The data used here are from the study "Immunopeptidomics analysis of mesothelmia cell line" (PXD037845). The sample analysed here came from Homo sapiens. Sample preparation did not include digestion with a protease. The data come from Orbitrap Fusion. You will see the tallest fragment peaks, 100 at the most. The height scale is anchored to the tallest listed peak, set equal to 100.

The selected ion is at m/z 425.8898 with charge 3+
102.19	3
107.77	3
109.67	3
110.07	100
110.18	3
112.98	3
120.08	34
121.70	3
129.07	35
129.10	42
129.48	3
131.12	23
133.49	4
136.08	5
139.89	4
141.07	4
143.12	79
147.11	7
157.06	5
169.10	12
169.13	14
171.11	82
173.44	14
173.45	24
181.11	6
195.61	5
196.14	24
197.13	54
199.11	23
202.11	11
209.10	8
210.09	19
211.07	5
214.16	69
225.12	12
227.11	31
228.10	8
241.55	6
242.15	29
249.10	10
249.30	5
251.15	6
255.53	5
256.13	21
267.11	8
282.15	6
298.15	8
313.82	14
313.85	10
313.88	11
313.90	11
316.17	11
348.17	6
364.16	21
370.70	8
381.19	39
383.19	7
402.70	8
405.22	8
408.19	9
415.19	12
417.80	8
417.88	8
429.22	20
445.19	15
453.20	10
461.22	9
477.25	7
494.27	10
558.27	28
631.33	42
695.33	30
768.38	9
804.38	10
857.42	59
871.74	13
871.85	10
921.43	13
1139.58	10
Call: IQIPEHLM[Oxidation]AHA (0.99)
Modifications: oxidation on M8; Elemental formula: C56H90N16O16S; Error: +2.7 ppm; Bonds covered: 7 of 10; From protein: Nuclear receptor coactivator 4 (NCOA4, Q13772); Species: Homo sapiens; Order not fixed by the main ion series: I1-Q2, P4-E5, H10-A11
Ion assignments:
y2: 227.11
y3: 298.15
y4: 445.19
y5: 558.27
y6: 695.33
y6(2+): 348.17
y8: 921.43
y8(2+): 461.22
b2: 242.15
y2-18: 209.10
y4-64: 381.19
y5-64: 494.27
y6-64: 631.33
y6-64(2+): 316.17
y8-64: 857.42
y8-64(2+): 429.22
b2-17: 225.12
a2: 214.16
int PEH: 364.16
int IPEH: 477.25
imm. H: 110.07